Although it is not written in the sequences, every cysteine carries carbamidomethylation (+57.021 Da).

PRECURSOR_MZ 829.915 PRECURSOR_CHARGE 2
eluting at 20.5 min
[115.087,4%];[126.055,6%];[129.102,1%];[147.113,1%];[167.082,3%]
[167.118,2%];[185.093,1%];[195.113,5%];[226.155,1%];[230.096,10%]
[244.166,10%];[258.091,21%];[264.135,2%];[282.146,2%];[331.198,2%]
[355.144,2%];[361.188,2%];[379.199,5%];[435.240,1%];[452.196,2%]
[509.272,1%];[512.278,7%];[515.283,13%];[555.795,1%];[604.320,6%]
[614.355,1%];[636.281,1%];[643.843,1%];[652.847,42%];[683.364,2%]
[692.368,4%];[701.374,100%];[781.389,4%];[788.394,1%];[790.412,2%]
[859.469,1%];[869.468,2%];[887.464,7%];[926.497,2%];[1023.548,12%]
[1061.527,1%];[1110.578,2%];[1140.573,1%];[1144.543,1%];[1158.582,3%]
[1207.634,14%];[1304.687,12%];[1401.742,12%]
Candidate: PCPPPSPGPSAVPSSPK, probability 99%
Modifications: only the fixed ones; Backbone bonds with an ion: 13 of 16; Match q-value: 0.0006; Protein: BAG family molecular chaperone regulator 3 (BAG3, O95817); Species: Homo sapiens; Neutral mass: 1657.815 Da; Specificity: one end was not made by the enzyme
Interpreted peaks:
* 129.102 = y1-H2O
* 147.113 = y1
* 167.082 = int. PS-H2O
* 167.118 = int. PP-CO
* 185.093 = int. PS
* 195.113 = int. PP
* 226.155 = y2-H2O
* 230.096 = a2
* 244.166 = y2
* 258.091 = b2
* 264.135 = int. PPS-H2O
* 282.146 = int. PPS
* 331.198 = y3
* 355.144 = b3
* 379.199 = int. PPPS
* 435.240 = y9^2
* 452.196 = b4
* 509.272 = int. PGPSAV
* 512.278 = y11^2
* 515.283 = y5
* 555.795 = y12^2
* 604.320 = y13^2
* 614.355 = y6
* 636.281 = b6
* 643.843 = y14-H2O^2
* 652.847 = y14^2
* 692.368 = y15-H2O^2
* 701.374 = y15^2
* 781.389 = y16^2
* 869.468 = y9
* 926.497 = y10
* 1023.548 = y11
* 1110.578 = y12
* 1144.543 = b12
* 1207.634 = y13
* 1304.687 = y14
* 1401.742 = y15

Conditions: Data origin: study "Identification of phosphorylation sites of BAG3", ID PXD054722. Taxonomy: Homo sapiens. Conditions of this sample: strain: HEK293; material: cells; genotype: BAG3-FLAG + empty Myc vector; extract: anti-FLAG immunoprecipitate, BAG3 gel band, trypsin digest. Digestion enzyme: trypsin. For these measurements the instrument was Q Exactive and fragmentation was done by HCD.